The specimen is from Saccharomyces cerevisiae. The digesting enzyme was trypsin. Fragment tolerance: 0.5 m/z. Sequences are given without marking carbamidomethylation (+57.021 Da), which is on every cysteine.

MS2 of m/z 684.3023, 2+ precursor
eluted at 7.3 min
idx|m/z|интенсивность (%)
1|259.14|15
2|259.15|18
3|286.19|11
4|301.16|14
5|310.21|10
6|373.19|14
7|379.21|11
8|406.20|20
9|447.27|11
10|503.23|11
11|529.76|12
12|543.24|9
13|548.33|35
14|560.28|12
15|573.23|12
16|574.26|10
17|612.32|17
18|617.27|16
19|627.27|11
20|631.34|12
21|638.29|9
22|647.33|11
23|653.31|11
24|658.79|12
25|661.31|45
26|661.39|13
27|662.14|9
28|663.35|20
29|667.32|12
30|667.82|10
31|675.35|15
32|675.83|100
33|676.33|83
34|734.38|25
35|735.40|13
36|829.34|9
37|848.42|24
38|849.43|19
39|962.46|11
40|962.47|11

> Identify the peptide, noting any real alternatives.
{"GSNFNNADTHYK": "99%"}

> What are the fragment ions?
b3 (259.15), y2 (310.21), b4 (406.20), y3 (447.27), b5-NH3 (503.23), y4 (548.33), y10++ (612.32), b6-NH3 (617.27), y5 (663.35), precursor-H2O++ (675.35), y6 (734.38), y6 iso1 (735.40), y7 (848.42), y8 (962.46)

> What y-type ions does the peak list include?
y2, y3, y4, y5, y6, y7, y8 and y10.

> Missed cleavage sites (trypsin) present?
Zero missed sites.

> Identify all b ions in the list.
b3 and b4.